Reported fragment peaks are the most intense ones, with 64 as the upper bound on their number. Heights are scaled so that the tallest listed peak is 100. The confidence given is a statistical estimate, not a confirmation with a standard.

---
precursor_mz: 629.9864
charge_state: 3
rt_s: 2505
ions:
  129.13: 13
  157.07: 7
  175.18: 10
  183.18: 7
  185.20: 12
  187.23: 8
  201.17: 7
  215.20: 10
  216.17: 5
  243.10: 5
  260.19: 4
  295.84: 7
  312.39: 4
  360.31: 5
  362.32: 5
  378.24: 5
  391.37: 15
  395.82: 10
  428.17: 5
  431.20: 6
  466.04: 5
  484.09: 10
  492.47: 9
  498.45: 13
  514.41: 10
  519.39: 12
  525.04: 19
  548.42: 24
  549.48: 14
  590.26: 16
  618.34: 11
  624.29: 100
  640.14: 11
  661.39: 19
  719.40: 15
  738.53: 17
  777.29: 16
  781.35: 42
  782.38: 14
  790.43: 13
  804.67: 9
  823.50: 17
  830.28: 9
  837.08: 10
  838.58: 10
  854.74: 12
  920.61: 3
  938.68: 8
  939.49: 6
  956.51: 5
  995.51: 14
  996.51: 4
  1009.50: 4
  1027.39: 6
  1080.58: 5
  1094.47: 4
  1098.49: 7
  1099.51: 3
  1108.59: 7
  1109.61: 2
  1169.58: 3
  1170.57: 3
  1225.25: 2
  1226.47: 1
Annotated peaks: y1+ +R 175.18, y4+ +SKE 519.39, y4++ 260.19, y5+ +A 590.26, y5++ 295.84, y6+ +E 719.40, y6++ 360.31, y7+ +A 790.43, y7++ 395.82, y8++ +A 431.20, b2+ +EL 243.10, b8+ 956.51, b9+ +A 1027.39, b9++ 514.41, b10+ +A 1098.49, b11+ +A 1169.58, y1-H2O+ 157.07, b9-H2O+ 1009.50, b10-H2O+ 1080.58, a2+ 215.20, y15++ or b7-H2O+ 823.50, precursor-H2O+++ 624.29, b10+ iso1 1099.51, b11+ iso1 1170.57
Possible sequences:
- ELEARLEDAAAEASKER: high
Mods: none | Error: +2.1 ppm | Share of listed intensity explained: 41% | Bond coverage: 8 of 16 | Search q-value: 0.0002 | Species: Mus musculus | Precursor neutral mass: 1886.937 Da

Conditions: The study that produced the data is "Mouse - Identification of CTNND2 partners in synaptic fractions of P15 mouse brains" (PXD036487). This one is from Mus musculus. Proteolysis was carried out with trypsin. Peptides were fragmented with HCD and the spectra were recorded on Orbitrap Fusion. Fragments were measured at unit resolution, so match them within 0.5 m/z.